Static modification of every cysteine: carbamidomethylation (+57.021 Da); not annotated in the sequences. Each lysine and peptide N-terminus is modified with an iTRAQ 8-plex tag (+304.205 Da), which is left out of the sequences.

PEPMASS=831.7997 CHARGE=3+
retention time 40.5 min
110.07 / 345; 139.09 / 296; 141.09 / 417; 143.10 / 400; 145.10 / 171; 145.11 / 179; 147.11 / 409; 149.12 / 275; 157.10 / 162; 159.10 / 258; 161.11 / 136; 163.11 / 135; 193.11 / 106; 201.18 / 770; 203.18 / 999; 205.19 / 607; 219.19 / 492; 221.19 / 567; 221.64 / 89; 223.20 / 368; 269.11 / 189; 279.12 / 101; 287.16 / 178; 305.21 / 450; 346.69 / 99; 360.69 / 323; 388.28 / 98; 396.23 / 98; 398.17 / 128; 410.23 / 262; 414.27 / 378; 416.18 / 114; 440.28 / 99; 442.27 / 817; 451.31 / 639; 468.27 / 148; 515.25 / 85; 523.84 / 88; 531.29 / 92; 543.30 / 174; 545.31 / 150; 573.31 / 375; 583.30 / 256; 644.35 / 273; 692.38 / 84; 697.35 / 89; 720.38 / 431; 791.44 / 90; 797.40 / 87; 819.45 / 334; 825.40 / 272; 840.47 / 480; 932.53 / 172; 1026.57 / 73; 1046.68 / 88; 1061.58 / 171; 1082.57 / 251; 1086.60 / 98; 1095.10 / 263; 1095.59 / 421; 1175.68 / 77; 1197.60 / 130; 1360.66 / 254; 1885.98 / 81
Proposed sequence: HMFVLEQEEYKK, probability 0.99
Mods: only the fixed ones; Formula: C93[13C]21H181N26[15N]3O30S; Calculated mass: 2492.3865 Da; Precursor mass error: -3.7 ppm; Cleavages seen: 8 of 11; Measured neutral mass: 2492.377 Da; Specificity: one end was not made by the enzyme; Residues the ladder does not order: Q7-E9, Y10-K11
Peak assignments:
mz,ion
451.31,y(1) +K
1046.68,y(3) +YK
523.84,y(3)²⁺
1026.57,y(11)²⁺
442.27,b(1) +H
221.64,b(1)²⁺
573.31,b(2) +M
287.16,b(2)²⁺
720.38,b(3) +F
360.69,b(3)²⁺
819.45,b(4) +V
410.23,b(4)²⁺
932.53,b(5) +L
1061.58,b(6) +E
531.29,b(6)²⁺
414.27,a(1)
545.31,a(2)
692.38,a(3)
110.07,imm H

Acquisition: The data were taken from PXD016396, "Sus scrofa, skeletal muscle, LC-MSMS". Sample species: Sus scrofa domesticus. Conditions of this sample: run type: fraction series; strain: Duroc x Landrace x Large White crossbred; material: longissimus dorsi skeletal muscle; multiplexed diets: control (1.31% lysine), lysine deficiency (0.83% lysine), lysine rescue, pooled reference; fraction: 12. The enzyme used for digestion was trypsin. MS instrument: Orbitrap Fusion | fragmentation: HCD.